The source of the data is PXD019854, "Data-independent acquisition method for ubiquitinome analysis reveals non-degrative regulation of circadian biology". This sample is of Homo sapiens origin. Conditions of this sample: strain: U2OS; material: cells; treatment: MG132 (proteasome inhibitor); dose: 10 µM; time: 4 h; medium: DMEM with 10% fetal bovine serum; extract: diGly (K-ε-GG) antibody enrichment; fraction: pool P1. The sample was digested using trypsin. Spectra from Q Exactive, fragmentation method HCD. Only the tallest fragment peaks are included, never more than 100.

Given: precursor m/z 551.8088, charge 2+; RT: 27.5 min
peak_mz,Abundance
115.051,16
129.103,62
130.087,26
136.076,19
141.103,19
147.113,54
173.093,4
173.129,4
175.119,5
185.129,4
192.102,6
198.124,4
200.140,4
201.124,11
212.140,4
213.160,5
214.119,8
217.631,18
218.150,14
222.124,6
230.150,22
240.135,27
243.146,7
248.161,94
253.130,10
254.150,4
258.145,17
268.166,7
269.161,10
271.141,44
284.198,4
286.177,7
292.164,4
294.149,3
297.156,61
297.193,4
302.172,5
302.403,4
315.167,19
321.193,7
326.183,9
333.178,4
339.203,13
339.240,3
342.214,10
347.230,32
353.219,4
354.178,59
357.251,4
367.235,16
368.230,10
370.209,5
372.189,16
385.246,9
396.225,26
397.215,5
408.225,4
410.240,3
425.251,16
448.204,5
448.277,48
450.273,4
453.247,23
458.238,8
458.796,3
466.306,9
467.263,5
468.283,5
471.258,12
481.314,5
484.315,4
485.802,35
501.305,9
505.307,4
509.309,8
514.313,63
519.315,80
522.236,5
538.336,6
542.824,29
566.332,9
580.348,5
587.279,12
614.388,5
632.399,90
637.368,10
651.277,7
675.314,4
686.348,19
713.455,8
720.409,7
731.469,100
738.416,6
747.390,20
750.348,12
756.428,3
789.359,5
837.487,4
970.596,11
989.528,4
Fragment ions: y1 = 147.113; y2 = 218.150; y3 = 333.178; y4 = 448.204; y7 = 747.390; y8 = 989.528; y1-H2O = 129.103; y1-NH3 = 130.087; y2-H2O = 200.140; y2-NH3 = 201.124; y3-H2O = 315.167; b2-NH3 = 339.203; b3-H2O = 425.251; b4-H2O = 538.336
ID: IK[GG]SLVDDAK
Confidence: 0.90
Mods: a diglycine remnant of ubiquitin on K2
Calculated mass: 1101.6030 Da
Error: +0.1 ppm
Intensity explained: 16%
Backbone bonds with an ion: 6 of 8
Species: Homo sapiens
Stretches of unproven order: S3-V5